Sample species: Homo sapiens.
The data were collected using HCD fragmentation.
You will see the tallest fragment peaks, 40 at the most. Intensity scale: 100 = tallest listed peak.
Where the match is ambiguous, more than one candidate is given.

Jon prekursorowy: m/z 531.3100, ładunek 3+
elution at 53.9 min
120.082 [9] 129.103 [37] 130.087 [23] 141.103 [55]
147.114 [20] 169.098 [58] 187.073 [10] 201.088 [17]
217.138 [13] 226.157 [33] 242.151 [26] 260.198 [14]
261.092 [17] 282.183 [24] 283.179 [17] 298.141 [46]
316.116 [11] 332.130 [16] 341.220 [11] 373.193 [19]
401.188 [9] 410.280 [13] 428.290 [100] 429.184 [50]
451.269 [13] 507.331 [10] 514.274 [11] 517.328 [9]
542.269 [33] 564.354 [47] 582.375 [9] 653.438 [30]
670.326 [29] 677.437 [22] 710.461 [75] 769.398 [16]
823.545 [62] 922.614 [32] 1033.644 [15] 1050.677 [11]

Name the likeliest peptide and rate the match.
PAEMIQVLGPKPALK (0.90)

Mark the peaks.
mz,ion
147.114,y1
260.198,y2
428.290,y4
653.438,y6
710.461,y7
823.545,y8
922.614,y9
1050.677,y10
169.098,b2
298.141,b3
429.184,b4
542.269,b5
670.326,b6
769.398,b7
129.103,y1-H2O
130.087,y1-NH3
410.280,y4-H2O
1033.644,y10-NH3
517.328,y10-NH3 2+
141.103,a2
401.188,a4
514.274,a5
201.088,AE internal
226.157,PK internal
242.151,IQ internal
261.092,EM internal
282.183,PAL internal
283.179,GPK internal
332.130,AEM internal
341.220,IQV internal
373.193,MIQ internal
507.331,PKPAL internal

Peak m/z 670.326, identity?
Ion b6 is the peak at m/z 670.326: the first 6 residues (PAEMIQ), charge 1+.

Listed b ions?
b2, b3, b4, b5, b6 and b7.

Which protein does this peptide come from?
Macrophage-capping protein (CAPG, P40121), residues 217 to 231.

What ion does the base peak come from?
You are looking at y4 at m/z 428.290, which corresponds to the last 4 residues (PALK), charge 1+.